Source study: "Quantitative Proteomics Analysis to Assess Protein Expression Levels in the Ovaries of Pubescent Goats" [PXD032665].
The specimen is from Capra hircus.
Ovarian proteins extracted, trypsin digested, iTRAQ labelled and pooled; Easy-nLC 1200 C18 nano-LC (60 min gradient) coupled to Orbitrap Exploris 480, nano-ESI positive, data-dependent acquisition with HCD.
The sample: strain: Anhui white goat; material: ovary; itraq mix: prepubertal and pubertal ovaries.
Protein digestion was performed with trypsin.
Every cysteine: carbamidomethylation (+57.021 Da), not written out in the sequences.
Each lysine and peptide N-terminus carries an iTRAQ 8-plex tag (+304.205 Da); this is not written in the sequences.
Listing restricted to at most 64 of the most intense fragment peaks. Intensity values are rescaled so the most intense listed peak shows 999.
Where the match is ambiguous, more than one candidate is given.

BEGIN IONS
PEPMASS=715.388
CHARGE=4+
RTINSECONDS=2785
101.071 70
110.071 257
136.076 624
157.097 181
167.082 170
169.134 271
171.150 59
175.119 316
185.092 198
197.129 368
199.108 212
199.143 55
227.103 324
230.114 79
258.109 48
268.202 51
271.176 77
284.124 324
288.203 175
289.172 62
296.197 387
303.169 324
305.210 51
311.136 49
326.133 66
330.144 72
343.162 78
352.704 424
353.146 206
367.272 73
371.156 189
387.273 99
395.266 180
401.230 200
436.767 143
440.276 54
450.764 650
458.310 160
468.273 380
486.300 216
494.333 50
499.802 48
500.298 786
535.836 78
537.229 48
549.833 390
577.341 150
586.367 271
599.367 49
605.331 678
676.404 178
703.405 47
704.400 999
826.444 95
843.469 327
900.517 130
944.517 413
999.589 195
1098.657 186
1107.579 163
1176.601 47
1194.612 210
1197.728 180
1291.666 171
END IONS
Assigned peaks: 175.119 y1 +R | 288.203 y2 +L | 387.273 y3 +V | 458.310 y4 +A | 586.367 y5 +Q | 843.469 y7 +QE | 944.517 y8 +T | 1107.579 y9 +Y | 1194.612 y10 +S | 1291.666 y11 +P | 468.273 b1 +Y | 605.331 b2 +H | 303.169 b2 2+ | 704.400 b3 +V | 352.704 b3 2+ | 401.230 b4 2+ +P | 900.517 b5 +V | 450.764 b5 2+ | 999.589 b6 +V | 500.298 b6 2+ | 1098.657 b7 +V | 549.833 b7 2+ | 1197.728 b8 +V | 599.367 b8 2+ | 271.176 y2-NH3 | 826.444 y7-NH3 | 1176.601 y10-H2O | 703.405 b10-H2O 2+ | 440.276 a1 | 577.341 a2 | 676.404 a3 | 157.097 int. SP-CO | 167.082 int. SP-H2O | 169.134 int. VP-CO | 171.150 int. VV-CO | 185.092 int. SP | 197.129 int. VP | 199.108 int. PE-CO | 199.143 int. VV | 227.103 int. PE | 230.114 int. TQ | 258.109 int. QE | 284.124 int. PEG | 296.197 int. VPV | 371.156 int. PEGS | 395.266 int. VPVV | 494.333 int. PVVVV | 101.071 imm. Q | 110.071 imm. H | 136.076 imm. Y | 305.210 tag ion
Proposed sequence: YHVPVVVVPEGSPSYTQEQAVLR - 99%
Mods: only the fixed ones
Chemical formula: C123[13C]7H204N33[15N]O38
Theoretical neutral mass: 2857.5281 Da
Backbone bonds with an ion: 18 of 22
Precursor neutral mass: 2857.523 Da
Stretches of unproven order: P9-S12, Q17-E18